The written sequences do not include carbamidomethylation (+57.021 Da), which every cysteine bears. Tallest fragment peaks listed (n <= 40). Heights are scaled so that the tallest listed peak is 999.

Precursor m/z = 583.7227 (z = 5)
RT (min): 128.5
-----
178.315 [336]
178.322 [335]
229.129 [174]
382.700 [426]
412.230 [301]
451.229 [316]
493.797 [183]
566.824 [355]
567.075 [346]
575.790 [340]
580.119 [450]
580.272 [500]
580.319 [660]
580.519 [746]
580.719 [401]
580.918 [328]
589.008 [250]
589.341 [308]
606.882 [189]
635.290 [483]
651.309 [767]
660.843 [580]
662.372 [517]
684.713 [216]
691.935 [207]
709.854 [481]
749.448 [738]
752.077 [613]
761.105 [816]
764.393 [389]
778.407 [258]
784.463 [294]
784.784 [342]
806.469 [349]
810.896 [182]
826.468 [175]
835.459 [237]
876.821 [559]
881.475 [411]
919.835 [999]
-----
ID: SIGHHLKPVLIVADNGLTEGVLAEFER
Confidence: 0.99
Modified residues: none
Molecular formula: C131H212N36O39
Precursor error: +2.0 ppm
Intensity explained: 85%
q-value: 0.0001
Measured neutral mass: 2913.577 Da
Order not shown by the fragments: S1-H4, H5-L6, K7-V9, T18-G20
Assignments:
c26³⁺	919.835
c22³⁺	761.105
y5	651.309
precursor-NH3⁵⁺ 13C	580.519
c14²⁺	749.448
precursor-NH3⁵⁺	580.319
z21³⁺	752.077
y12²⁺	660.843
c25³⁺	876.821
c6	662.372
y4	580.272
z5	635.290
z13²⁺	709.854
precursor-H2O⁵⁺	580.119
y6²⁺	382.700
precursor-NH3⁵⁺ 13C2	580.719
y6	764.393
c15²⁺	806.469
c23³⁺	784.784
y10²⁺	575.790
precursor-NH3⁵⁺ 13C3	580.918
y3	451.229
b17³⁺ 13C	589.341
c4	412.230
b17³⁺	589.008
z23³⁺	835.459
b20³⁺	684.713
c13²⁺	691.935
c11²⁺	606.882
c9²⁺	493.797
y15²⁺	810.896
b16²⁺	826.468

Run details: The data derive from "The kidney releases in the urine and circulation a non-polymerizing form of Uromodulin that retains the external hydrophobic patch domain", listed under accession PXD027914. The sample: organism: Homo sapiens; method: Orbitrap Fusion Lumos, trypsin digest, EThcD. Proteolysis: trypsin. For these spectra the fragmentation method was EThcD.